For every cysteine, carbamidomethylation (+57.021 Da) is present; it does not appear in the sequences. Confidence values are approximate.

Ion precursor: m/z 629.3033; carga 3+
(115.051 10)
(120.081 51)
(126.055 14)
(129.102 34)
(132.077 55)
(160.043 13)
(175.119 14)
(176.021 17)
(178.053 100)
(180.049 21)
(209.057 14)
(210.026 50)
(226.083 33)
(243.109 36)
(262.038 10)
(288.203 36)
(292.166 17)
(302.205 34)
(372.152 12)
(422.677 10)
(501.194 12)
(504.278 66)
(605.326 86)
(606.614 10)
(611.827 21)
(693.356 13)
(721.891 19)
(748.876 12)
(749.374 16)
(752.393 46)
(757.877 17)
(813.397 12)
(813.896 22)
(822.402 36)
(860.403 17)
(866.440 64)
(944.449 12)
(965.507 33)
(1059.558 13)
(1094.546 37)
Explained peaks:
| m/z | ion |
|---|---|
| 175.119 | y1 |
| 288.203 | y2 |
| 504.278 | y4 |
| 605.326 | y5 |
| 752.393 | y6 |
| 866.440 | y7 |
| 965.507 | y8 |
| 1094.546 | y9 |
| 611.827 | y10^2 |
| 693.356 | y11^2 |
| 757.877 | y12^2 |
| 822.402 | y13^2 |
| 243.109 | b2 |
| 372.152 | b3 |
| 501.194 | b4 |
| 748.876 | y12-H2O^2 |
| 813.397 | y13-H2O^2 |
| 226.083 | b2-NH3 |
| 292.166 | internal YK |
| 120.081 | immonium F |
| 749.374 | y12-H2O^2 isotope |
| 813.896 | y13-H2O^2 isotope |
Putative peptide: NQEEYKEVNFTSELR 99%
Calculated mass: 1884.8854 Da
Error: +1.4 ppm
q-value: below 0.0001
Neutral mass: 1884.888 Da

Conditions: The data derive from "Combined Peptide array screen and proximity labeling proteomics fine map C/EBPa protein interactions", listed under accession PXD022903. Sample source (organism): Homo sapiens. Sample conditions: strain: NB4; material: cells; extract: neutravidin pulldown of biotinylated proteins; method: BioID, label-free DDA, Q Exactive HF-X. The digesting enzyme was trypsin. The fragments were produced by HCD.